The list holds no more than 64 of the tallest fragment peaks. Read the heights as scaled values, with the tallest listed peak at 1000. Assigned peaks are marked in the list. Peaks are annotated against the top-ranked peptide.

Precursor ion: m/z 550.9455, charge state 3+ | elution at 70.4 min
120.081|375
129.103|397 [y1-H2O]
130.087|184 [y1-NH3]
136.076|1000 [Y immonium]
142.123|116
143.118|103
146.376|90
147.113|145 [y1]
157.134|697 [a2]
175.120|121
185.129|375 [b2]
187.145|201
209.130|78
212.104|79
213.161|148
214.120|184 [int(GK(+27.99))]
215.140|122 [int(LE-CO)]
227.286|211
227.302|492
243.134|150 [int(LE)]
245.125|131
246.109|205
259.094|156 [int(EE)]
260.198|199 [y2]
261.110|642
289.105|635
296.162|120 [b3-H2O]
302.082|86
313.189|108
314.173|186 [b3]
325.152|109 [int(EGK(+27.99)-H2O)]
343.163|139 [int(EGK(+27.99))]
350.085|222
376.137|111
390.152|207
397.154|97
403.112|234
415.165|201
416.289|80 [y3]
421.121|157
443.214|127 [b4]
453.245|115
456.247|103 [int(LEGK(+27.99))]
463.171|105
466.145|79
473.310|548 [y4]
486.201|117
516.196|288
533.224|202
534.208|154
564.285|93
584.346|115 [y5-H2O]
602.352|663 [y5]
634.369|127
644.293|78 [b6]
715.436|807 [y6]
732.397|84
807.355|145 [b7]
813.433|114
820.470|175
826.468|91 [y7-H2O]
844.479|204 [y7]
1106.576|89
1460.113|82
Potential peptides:
1. ALEESNYELEGK(+27.99)IK, 90%
Modified residues: formylation on K12 | Calculated monoisotopic mass: 1649.8148 Da | Precursor mass error: -0.1 ppm | Bonds covered: 11 of 13 | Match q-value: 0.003 | Protein match: Keratin, type I cytoskeletal 10 (KRT10, P13645) | Precursor neutral mass: 1649.815 Da

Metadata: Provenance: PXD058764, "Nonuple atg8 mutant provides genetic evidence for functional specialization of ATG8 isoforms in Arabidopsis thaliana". Species sampled: Arabidopsis thaliana. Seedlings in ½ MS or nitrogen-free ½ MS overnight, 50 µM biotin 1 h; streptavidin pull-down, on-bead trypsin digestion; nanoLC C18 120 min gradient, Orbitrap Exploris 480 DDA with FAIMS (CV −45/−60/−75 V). The sample: strain: Col-0; material: seedlings, 7-day-old; extract: streptavidin pull-down of biotinylated proteins, on-bead trypsin digest. Proteolysis: trypsin. Fragment spectra were generated by HCD and measured on Orbitrap Exploris 480.